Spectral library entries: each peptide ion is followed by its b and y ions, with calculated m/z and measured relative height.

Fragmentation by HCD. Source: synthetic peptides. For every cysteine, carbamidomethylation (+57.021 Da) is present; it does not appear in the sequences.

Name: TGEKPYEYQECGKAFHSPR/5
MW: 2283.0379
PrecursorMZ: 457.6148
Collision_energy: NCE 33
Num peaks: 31
159.076 491 b2+
175.119 438 y1+
180.106 45 y3++
248.635 272 y4++
272.172 547 y2+
288.119 56 b3+
338.669 63 b6++
353.843 139 y9+++
357.688 111 y6++
359.204 999 y3+
396.857 47 y10+++
416.214 42 b4+
421.735 143 y7++
450.246 458 y8++
493.898 114 y12+++
496.263 716 y4+
513.267 156 b5+
530.261 823 y9++
594.783 590 y10++
623.618 179 y15+++
643.331 477 y5+
658.812 249 y11++
666.316 63 y16+++
676.330 134 b6+
714.368 596 y6+
740.344 197 y12++
804.865 177 y13++
805.373 262 b7+
842.463 57 y7+
886.396 137 y14++
899.485 167 y8+

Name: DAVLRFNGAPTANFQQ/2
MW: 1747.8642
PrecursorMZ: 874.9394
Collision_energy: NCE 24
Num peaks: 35
147.076 134 y1+
187.071 23 b2+
275.135 193 y2+
286.140 58 b3+
399.224 17 b4+
422.203 140 y3+
521.277 6 b10++
536.246 96 y4+
555.325 92 b5+
571.801 17 b11++
607.283 45 y5+
664.341 56 b13++
702.393 61 b6+
708.331 12 y6+
732.373 30 y13++
737.875 206 b14++
781.907 17 y14++
801.905 66 b15++
805.384 627 y7+
816.436 143 b7+
817.426 37 y15++
873.458 70 b8+
876.421 40 y8+
933.442 56 y9+
944.495 999 b9+
1041.548 20 b10+
1047.485 27 y10+
1142.595 114 b11+
1194.554 32 y11+
1213.632 228 b12+
1327.675 215 b13+
1350.655 41 y12+
1463.739 17 y13+
1474.744 253 b14+
1602.802 79 b15+

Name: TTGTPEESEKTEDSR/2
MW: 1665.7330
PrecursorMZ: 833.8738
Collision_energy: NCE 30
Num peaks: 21
203.103 150 b2+
260.124 61 b3+
262.151 486 y2+
361.172 123 b4+
377.178 39 y3+
506.221 17 y4+
540.744 48 y9++
607.268 87 y5+
653.792 999 y11++
704.315 137 y12++
732.826 282 y13++
735.363 76 y6+
783.350 85 y14++
864.406 49 y7+
951.438 123 y8+
1080.480 121 y9+
1209.523 44 y10+
1290.570 14 b12+
1306.576 647 y11+
1405.597 139 b13+
1464.645 45 y13+

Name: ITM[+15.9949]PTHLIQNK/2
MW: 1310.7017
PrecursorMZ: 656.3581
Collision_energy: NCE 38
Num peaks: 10
147.113 999 y1+
215.139 238 b2+
261.156 624 y2+
389.214 314 y3+
475.775 164 y8++
502.298 369 y4+
615.382 346 y5+
752.441 583 y6+
853.489 207 y7+
950.542 506 y8+

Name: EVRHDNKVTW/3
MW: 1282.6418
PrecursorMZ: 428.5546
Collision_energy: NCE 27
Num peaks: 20
205.097 901 y1+
229.118 43 b2+
261.643 127 b4++
306.145 414 y2+
319.156 71 b5++
376.178 65 b6++
385.219 55 b3+
440.225 469 b7++
450.222 31 y7++
489.759 711 b8++
522.278 314 b4+
528.273 235 y8++
533.308 39 y4+
540.283 999 b9++
577.807 147 y9++
637.305 92 b5+
647.351 115 y5+
751.348 130 b6+
762.378 101 y6+
879.443 49 b7+

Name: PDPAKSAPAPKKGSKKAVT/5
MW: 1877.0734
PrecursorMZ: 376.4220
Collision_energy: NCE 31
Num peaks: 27
120.066 411 y1+
213.087 999 b2+
219.134 53 y2+
255.140 21 b5++
298.656 18 b6++
310.140 154 b3+
334.174 406 b7++
348.557 73 y10+++
381.177 166 b4+
382.701 51 b8++
404.587 242 y12+++
409.758 44 y8++
418.266 77 y4+
428.266 24 y13+++
473.806 86 y9++
499.975 19 y15+++
509.272 45 b5+
522.332 510 y10++
557.851 110 y11++
606.377 231 y12++
623.351 53 b13++
641.896 24 y13++
667.341 18 b7+
685.412 51 y14++
690.414 99 y7+
818.509 107 y8+
1043.657 31 y10+

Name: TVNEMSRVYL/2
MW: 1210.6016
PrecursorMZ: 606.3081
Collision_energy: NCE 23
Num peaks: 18
132.102 53 y1+
201.123 347 b2+
295.165 222 y2+
315.166 68 b3+
409.695 61 b7++
444.209 76 b4+
459.229 107 b8++
506.250 129 y8++
540.761 99 b9++
550.335 33 y4+
555.784 19 y9++
637.367 172 y5+
768.407 251 y6+
818.383 88 b7+
897.450 154 y7+
917.451 408 b8+
1011.493 999 y8+
1080.514 80 b9+

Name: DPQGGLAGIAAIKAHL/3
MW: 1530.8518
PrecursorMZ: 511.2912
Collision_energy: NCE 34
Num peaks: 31
132.102 145 y1+
213.087 302 b2+
269.161 538 y2+
291.192 103 y5++
326.711 209 y6++
340.198 331 y3+
341.146 181 b3+
362.229 525 y7++
398.167 86 b4+
418.771 90 y8++
447.282 333 y9++
455.188 84 b5+
468.293 539 y4+
482.801 434 y10++
539.343 100 y11++
567.853 96 y12++
568.273 149 b6+
581.377 399 y5+
596.364 310 y13++
639.310 102 b7+
652.414 697 y6+
660.393 80 y14++
696.331 519 b8+
700.886 14 b15++
723.451 999 y7+
809.415 115 b9+
836.535 88 y8+
880.452 26 b10+
893.557 309 y9+
951.489 15 b11+
964.594 141 y10+

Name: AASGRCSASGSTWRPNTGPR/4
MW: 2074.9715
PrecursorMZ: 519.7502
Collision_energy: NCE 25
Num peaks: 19
143.081 80 b2+
175.119 6 y1+
230.114 13 b3+
345.653 21 b7++
362.193 12 y9+++
381.172 24 b8++
399.222 17 y7++
492.262 55 y8++
542.786 45 y9++
586.302 76 y10++
597.289 20 y16+++
614.813 190 y11++
616.296 77 y17+++
645.306 999 y18+++
658.329 297 y12++
668.985 130 y19+++
690.299 27 b7+
693.847 28 y13++
761.336 34 b8+

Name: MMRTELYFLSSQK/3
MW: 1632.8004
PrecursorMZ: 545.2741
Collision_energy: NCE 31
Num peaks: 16
147.113 145 y1+
275.171 81 y2+
355.198 27 y6++
362.203 218 y3+
381.685 44 b6++
449.235 999 y4+
463.217 30 b7++
562.320 822 y5+
649.280 511 b5+
686.367 47 y11++
709.388 889 y6+
751.887 159 y12++
762.364 936 b6+
872.451 200 y7+
925.427 644 b7+
1072.495 262 b8+

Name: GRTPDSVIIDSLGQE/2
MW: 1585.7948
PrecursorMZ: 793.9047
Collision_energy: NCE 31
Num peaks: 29
148.060 93 y1+
214.130 40 b2+
276.119 304 y2+
315.178 76 b3+
333.140 367 y3+
357.182 49 b7++
412.230 18 b4+
413.725 256 b8++
446.225 160 y4+
470.267 152 b9++
527.257 221 b5+
527.780 135 b10++
533.257 99 y5+
571.296 203 b11++
614.289 126 b6+
627.838 17 b12++
648.284 88 y6+
656.349 42 b13++
713.358 581 b7+
720.378 23 b14++
761.368 107 y7+
826.442 999 b8+
874.452 34 y8+
939.526 701 b9+
1054.553 592 b10+
1141.585 444 b11+
1254.669 667 b12+
1311.690 400 b13+
1439.749 22 b14+

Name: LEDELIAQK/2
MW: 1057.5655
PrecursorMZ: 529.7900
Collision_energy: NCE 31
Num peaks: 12
147.113 121 y1+
243.134 406 b2+
275.171 134 y2+
346.208 415 y3+
358.161 257 b3+
459.293 187 y4+
487.203 95 b4+
572.377 157 y5+
600.288 65 b5+
701.419 156 y6+
816.446 999 y7+
945.489 407 y8+

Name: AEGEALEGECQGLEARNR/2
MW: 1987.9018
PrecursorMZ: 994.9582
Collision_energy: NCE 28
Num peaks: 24
175.119 127 y1+
201.087 45 b2+
258.108 104 b3+
289.162 62 y2+
387.151 40 b4+
458.188 64 b5+
516.300 284 y4+
552.272 140 y9++
571.272 65 b6+
645.304 672 y11++
700.315 79 b7+
709.826 48 y12++
766.368 34 y13++
801.886 461 y14++
886.379 95 b9+
894.918 999 y16++
959.440 39 y17++
1046.410 29 b10+
1103.537 117 y9+
1174.468 37 b11+
1289.602 71 y11+
1418.644 31 y12+
1473.616 55 b14+
1814.797 38 b17+

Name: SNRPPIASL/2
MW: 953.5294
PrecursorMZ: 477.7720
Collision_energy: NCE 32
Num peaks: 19
132.102 545 y1+
202.082 27 b2+
219.134 830 y2+
228.122 46 b4++
276.648 172 b5++
290.171 46 y3+
333.190 47 b6++
358.183 453 b3+
368.709 58 b7++
412.225 47 b8++
455.236 71 b4+
500.308 22 y5+
552.289 23 b5+
597.361 114 y6+
665.373 643 b6+
736.410 999 b7+
753.462 64 y7+
823.442 333 b8+
867.505 16 y8+